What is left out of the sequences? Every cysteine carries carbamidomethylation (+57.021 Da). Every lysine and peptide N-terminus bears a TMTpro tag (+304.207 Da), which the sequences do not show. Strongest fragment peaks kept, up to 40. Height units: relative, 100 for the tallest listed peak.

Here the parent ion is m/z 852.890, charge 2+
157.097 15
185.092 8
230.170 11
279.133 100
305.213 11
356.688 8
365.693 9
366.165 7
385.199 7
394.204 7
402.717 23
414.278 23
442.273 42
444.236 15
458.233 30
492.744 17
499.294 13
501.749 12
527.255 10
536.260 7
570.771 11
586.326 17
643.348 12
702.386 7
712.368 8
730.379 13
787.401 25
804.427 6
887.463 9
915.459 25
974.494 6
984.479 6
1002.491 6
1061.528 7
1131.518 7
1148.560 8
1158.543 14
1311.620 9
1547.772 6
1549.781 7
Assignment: HGSGSGQSSSYSPY
Estimated confidence: 99%
Modifications: only the fixed ones | Molecular formula: C66[13C]7H106N18[15N]2O27 | Calculated mass: 1703.7712 Da | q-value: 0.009 | Observed mass: 1703.765 Da
Annotated peaks: 279.133 is y2+ | 442.273 is b1+ | 458.233 is b7++ | 787.401 is b6+ | 915.459 is b7+ | 414.278 is a1+ | 586.326 is b3+ | 492.744 is b8-H2O++ | 157.097 is internal SP-CO | 1158.543 is b10-H2O+ | 730.379 is b5+ | 499.294 is b2+ | 643.348 is b4+ | 501.749 is b8++ | 305.213 is intact tag | 887.463 is a7+ | 712.368 is b5-H2O+ | 185.092 is internal SP | 366.165 is y3+ | 702.386 is a5+ | 536.260 is b9-H2O++ | 974.494 is a8+ | 1002.491 is b8+ | 984.479 is b8-H2O+

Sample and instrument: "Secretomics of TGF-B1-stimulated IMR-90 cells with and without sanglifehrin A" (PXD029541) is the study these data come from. Taxonomy: Homo sapiens. The protease used was trypsin.